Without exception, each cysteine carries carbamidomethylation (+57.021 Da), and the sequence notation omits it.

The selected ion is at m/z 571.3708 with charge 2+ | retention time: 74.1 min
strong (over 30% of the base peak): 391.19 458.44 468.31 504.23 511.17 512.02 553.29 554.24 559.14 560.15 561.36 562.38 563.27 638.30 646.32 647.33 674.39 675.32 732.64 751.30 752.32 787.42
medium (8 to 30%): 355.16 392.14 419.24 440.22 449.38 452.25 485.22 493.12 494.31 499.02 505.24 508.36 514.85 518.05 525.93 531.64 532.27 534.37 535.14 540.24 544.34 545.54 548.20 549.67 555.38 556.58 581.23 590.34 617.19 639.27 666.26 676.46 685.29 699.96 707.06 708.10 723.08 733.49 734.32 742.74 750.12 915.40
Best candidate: LLQLGLIPFK (confident, 99%)
Mods: none; Chemical formula: C57H96N12O12; Calculated mass: 1140.7271 Da; Bonds covered: 7 of 9; Residues the ladder does not order: P8-K10
Fragment ions: 391.19 is y(3), 562.38 is precursor-H2O++, 458.44 is y(8)++, 638.30 is b(6), 674.39 is y(6), 787.42 is y(7), 504.23 is y(4), 468.31 is b(4), 675.32 is y(6) M+1, 915.40 is y(8), 355.16 is b(3), 392.14 is y(3) M+1, 440.22 is a(4), 514.85 is y(9)++, 639.27 is b(6) M+1, 617.19 is y(5)

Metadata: Enzymatic digestion was performed using trypsin. Fragmentation | CID. Low-resolution MS/MS; allow 0.5 m/z on fragment masses.